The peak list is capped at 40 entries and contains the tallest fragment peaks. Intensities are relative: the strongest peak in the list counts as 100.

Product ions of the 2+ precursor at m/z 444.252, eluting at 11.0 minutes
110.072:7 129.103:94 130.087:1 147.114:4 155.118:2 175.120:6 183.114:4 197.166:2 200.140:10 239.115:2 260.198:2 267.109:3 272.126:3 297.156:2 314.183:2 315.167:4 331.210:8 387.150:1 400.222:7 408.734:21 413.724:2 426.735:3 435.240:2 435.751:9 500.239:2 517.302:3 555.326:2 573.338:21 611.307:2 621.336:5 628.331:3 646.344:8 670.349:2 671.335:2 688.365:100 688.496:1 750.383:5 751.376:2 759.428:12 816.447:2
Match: AKDELGVR, 0.99
Modified residues: none; Chemical formula: C37H66N12O13; Theoretical neutral mass: 886.4872 Da; Matched intensity: 51%; Cleavages seen: 5 of 7; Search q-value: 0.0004; From protein: 4Fe-4S dicluster domain-containing protein (SAMN02745219_03545, A0A1M6MWH4); Protein positions: 309-316; Neutral mass: 886.489 Da; Order taken from the database: E4-L5, G6-V7
Matched peaks:
110.072 7 ?
129.103 94 ?
130.087 1 ?
147.114 4 ?
155.118 2 ?
175.120 6 y1
183.114 4 b2-NH3
197.166 2 ?
200.140 10 b2
239.115 2 ?
260.198 2 ?
267.109 3 ?
272.126 3 ?
297.156 2 b3-H2O
314.183 2 y3-NH3
315.167 4 b3
331.210 8 y3
387.150 1 ?
400.222 7 y7-NH3 2+
408.734 21 y7 2+
413.724 2 ?
426.735 3 ?
435.240 2 ?
435.751 9 ?
500.239 2 ?
517.302 3 ?
555.326 2 y5-H2O
573.338 21 y5
611.307 2 ?
621.336 5 ?
628.331 3 ?
646.344 8 ?
670.349 2 y6-H2O
671.335 2 y6-NH3
688.365 100 y6
688.496 1 ?
750.383 5 ?
751.376 2 ?
759.428 12 ?
816.447 2 ?

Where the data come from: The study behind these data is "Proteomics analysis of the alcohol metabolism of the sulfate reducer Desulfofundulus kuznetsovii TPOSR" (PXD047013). Sample species: Desulfofundulus sp. TPOSR. Sample conditions: strain: TPOSR (DSM 110707); genome: GCF_011393055.1; material: cells; treatment: lactate (20 mM) as electron donor; time: mid-exponential phase. enzyme=trypsin. Run on Orbitrap Exploris 480, fragmented with HCD.